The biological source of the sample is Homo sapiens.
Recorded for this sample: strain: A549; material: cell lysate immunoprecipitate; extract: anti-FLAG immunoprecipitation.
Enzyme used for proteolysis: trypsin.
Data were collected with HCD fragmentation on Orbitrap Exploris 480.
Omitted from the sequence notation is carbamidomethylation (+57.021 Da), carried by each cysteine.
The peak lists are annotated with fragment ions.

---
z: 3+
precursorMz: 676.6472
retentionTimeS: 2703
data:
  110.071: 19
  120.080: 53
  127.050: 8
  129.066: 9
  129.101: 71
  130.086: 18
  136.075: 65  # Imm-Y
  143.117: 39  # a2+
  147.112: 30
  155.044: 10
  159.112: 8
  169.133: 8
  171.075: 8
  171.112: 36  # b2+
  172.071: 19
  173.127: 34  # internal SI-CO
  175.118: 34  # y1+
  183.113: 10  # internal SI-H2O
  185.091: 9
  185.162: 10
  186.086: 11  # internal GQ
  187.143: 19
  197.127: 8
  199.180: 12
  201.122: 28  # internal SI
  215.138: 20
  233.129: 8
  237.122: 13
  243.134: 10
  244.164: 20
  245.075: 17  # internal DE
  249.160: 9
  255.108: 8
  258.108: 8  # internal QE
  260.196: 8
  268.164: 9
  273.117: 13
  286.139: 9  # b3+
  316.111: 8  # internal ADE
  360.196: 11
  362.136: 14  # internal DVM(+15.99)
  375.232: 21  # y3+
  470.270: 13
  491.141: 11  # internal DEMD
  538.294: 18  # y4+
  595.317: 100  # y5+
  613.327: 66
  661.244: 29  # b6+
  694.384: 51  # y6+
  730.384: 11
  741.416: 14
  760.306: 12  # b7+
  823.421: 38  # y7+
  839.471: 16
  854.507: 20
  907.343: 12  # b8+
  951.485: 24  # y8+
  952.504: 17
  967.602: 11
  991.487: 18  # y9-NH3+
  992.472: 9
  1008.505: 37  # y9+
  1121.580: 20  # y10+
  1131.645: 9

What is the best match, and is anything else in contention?
VADEMDVM(+15.99)LGQEVGYSIR 98%